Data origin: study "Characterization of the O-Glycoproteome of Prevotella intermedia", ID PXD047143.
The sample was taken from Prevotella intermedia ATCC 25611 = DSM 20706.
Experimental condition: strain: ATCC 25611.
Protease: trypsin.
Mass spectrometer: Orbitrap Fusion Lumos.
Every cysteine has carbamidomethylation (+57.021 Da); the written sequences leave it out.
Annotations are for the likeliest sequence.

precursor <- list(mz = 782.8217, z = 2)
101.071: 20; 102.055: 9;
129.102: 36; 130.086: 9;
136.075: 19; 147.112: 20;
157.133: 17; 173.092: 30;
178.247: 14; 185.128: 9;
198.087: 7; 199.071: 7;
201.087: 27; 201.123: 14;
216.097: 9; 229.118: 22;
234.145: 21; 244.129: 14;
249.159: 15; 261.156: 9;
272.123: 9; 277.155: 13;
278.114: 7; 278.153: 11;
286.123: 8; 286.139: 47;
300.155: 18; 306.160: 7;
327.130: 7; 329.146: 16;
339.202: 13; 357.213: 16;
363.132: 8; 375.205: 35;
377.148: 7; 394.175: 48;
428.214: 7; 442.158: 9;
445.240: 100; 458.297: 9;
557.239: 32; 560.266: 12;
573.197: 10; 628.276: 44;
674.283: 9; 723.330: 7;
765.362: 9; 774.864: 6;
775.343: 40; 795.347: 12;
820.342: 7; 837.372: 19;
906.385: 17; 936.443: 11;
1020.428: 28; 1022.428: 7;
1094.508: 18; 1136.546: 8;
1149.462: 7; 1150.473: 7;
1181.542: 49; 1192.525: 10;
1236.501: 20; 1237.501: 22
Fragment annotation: 101.07 is imm. Q, 102.06 is imm. E, 129.10 is y1-H2O, 130.09 is y1-NH3, 136.08 is imm. Y, 147.11 is y1, 173.09 is a2, 201.09 is b2, 234.15 is y2, 329.15 is b3, 377.15 is y3-NH3, 394.18 is y3, 557.24 is y4, 628.28 is y5, 775.34 is y6, 906.39 is y7, 1020.43 is y8, 1149.46 is y9, 1150.47 is y9 M+1, 1236.50 is y10, 1237.50 is y10 M+1
Candidate sequences:
  AEQSENMFAYCSK (very high)
Molecular formula: C65H97N17O24S2
Precursor error: -2.9 ppm
Cleavages seen: 11 of 12
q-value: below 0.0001
Residues whose order the peaks leave open: A1-E2